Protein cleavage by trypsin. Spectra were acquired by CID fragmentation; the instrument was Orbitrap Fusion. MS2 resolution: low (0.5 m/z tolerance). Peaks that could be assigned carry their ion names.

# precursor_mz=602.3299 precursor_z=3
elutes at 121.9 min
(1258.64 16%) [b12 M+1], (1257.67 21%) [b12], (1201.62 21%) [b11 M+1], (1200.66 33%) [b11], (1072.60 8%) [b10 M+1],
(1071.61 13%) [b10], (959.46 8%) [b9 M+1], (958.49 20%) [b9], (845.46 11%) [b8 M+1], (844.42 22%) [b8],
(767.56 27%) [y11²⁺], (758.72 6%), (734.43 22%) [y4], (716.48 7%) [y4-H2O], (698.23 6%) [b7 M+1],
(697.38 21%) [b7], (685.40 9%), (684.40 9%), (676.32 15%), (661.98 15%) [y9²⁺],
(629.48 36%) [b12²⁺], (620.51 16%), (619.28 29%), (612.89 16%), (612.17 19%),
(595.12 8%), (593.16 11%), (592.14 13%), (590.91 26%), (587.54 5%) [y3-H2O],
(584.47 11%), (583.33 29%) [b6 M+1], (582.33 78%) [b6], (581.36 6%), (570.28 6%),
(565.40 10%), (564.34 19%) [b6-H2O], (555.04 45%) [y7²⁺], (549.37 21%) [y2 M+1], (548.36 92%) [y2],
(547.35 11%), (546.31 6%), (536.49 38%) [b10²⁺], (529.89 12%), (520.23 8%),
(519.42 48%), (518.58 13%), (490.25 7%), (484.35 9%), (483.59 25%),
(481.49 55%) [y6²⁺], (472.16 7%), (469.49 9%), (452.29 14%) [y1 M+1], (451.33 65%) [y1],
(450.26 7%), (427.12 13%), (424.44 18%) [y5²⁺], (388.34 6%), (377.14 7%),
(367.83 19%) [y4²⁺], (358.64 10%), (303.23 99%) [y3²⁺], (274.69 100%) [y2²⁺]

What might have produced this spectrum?
- ISAPNVDFNLEGPK(+304.21) (near certain)

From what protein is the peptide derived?
Neuroblast differentiation-associated protein AHNAK (AHNAK, Q09666), residues 5447 to 5460.